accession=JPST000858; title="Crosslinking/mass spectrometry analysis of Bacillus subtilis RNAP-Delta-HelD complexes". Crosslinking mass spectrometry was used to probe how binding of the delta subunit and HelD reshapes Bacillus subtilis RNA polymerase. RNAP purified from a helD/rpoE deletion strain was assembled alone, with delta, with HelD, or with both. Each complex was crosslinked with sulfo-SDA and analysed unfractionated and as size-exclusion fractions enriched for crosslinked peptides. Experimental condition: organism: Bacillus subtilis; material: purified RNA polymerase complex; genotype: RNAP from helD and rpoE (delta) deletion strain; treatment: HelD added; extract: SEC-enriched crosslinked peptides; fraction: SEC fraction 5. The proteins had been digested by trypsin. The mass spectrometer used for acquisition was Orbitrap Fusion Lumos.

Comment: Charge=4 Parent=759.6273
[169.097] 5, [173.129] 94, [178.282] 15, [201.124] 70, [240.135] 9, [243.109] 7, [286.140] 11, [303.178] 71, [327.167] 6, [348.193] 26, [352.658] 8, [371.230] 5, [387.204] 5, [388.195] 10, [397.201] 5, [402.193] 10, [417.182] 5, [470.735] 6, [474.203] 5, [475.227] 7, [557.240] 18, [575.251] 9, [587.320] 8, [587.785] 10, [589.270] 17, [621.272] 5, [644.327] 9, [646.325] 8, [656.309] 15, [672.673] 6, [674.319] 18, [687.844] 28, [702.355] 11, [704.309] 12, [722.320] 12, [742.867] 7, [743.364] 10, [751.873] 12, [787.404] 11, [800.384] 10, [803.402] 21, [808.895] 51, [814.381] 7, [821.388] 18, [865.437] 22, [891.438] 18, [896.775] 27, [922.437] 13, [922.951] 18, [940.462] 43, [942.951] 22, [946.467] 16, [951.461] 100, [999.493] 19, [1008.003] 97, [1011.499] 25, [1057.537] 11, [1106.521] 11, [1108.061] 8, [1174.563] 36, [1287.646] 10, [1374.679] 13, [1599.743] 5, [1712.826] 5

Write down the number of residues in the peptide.
It contains 28 residues.

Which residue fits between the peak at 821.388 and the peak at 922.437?
That is a gap of 101.049, so it matches threonine (T) (residue mass 101.048).

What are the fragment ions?
ion	m/z
y17 2+	951.461
y18 2+	1008.003
a2	173.129
y2	303.178
b2	201.124
y14 2+	808.895
y8	940.462
y10	1174.563
y12 2+	687.844
y25 3+	896.775
b3	348.193
y9	1011.499
y17-NH3 2+	942.951
y15 2+	865.437
y7	803.402
y18-NH3 2+	999.493
b8	821.388
y16 2+	922.951
y5	589.270
b9	922.437
y12	1374.679
y13 2+	751.873
internal LGD	286.140
y6	702.355
y19 2+	1057.537
y10 2+	587.785
y11	1287.646
y14-NH3 2+	800.384
y13-NH3 2+	743.364
internal PAA	240.135
internal PAASM(ox)T	575.251
y11 2+	644.327
b6	587.320
y20 2+	1108.061
y13-H2O 2+	742.867
y4	475.227
internal NQ	243.109
y8 2+	470.735
internal PAAS	327.167
internal PAASM(ox)	474.203
internal PA	169.097
internal FPAA	387.204
y14-NH3	1599.743
y15-NH3	1712.826
internal TVLG	371.230

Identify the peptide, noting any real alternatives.
SIFPAASM(ox)TVLGDINQSIYAHTINGDQR (prob. 0.98)

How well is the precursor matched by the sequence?
The calculated value is m/z 759.6277, and the resulting error is -0.6 ppm.

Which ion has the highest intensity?
Ion y17 2+ is the peak at m/z 951.461: the last 17 residues (GDINQSIYAHTINGDQR), charge 2+.